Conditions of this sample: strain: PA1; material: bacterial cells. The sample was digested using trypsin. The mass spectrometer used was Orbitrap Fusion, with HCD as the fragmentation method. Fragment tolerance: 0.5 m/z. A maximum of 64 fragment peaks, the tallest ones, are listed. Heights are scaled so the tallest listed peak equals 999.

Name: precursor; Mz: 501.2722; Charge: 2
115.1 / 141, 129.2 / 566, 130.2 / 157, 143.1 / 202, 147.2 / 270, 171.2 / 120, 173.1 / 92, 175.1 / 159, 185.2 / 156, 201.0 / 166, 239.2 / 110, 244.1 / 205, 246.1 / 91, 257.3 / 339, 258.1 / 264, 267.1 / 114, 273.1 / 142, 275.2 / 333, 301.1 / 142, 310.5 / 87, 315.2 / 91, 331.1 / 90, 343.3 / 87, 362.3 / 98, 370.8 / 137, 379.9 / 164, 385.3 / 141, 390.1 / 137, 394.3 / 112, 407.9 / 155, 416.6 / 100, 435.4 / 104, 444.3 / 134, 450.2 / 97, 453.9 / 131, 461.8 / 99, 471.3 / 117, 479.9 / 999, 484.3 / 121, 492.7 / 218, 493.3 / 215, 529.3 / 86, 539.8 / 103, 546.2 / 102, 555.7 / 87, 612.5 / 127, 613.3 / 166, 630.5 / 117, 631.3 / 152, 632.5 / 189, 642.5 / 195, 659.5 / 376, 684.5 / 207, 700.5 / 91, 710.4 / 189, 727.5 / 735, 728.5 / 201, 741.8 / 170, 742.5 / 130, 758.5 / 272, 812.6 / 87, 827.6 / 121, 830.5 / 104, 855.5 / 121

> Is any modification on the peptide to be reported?
Yes, the peptide has carbamylation on the N-terminus.

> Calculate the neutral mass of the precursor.
Mass (neutral) 1000.530 Da, computed as (m/z − 1.00728) × 2.

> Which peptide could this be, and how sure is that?
(+43.01)-AEVIRDQK [0.90]

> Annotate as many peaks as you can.
147.2 y1; 275.2 y2; 659.5 y5; 758.5 y6; 379.9 y6^2; 115.1 b1; 244.1 b2; 343.3 b3; 612.5 b5; 727.5 b6; 855.5 b7; 129.2 y1-18; 257.3 y2-18; 529.3 y4-17; 642.5 y5-17; 710.4 b6-17; 315.2 a3; 728.5 b6 iso1

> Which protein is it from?
Putative general stress protein (BK022_09425, A0A1S1PA54), residues 91 to 98 (not unique: other genes encoding it, 1).

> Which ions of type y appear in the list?
y1, y2, y5 and y6.

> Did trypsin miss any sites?
1, namely after R5.